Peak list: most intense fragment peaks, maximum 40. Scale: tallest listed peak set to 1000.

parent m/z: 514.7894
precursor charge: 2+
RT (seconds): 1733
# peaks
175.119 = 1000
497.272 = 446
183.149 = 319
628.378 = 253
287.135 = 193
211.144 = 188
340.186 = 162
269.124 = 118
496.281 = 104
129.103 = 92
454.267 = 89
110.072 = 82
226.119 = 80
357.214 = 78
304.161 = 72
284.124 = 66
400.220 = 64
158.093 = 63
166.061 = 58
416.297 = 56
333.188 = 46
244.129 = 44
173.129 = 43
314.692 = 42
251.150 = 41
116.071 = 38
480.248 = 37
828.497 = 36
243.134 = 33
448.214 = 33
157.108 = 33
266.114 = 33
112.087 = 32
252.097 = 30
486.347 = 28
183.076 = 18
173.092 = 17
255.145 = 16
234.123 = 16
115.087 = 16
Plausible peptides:
  EATVPDLKR, almost certain, 98%
PTMs: none; Precursor mass error: -1.9 ppm; Order not shown by the fragments: E1-A2, T3-V4, P5-D6, L7-K8
Fragment annotation:
- 175.119: y1
- 416.297: y3
- 628.378: y5
- 314.692: y5²⁺
- 828.497: y7
- 157.108: y1-H2O
- 158.093: y1-NH3
- 183.076: b2-H2O
- 284.124: b3-H2O
- 480.248: b5-H2O
- 173.092: a2
- 357.214: internal DLK
- 454.267: internal PDLK
- 112.087: immonium R-NH3

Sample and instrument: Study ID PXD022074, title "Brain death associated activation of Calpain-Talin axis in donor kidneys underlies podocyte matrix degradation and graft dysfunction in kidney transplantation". Biological source: Homo sapiens. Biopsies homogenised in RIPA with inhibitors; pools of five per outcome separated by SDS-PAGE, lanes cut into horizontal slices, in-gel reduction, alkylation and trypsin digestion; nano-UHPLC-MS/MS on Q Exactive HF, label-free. The sample: run type: fraction series; material: kidney cortex biopsy, pooled; fraction: gel slice 17. Proteolytic enzyme: trypsin. Instrument of acquisition: Q Exactive HF.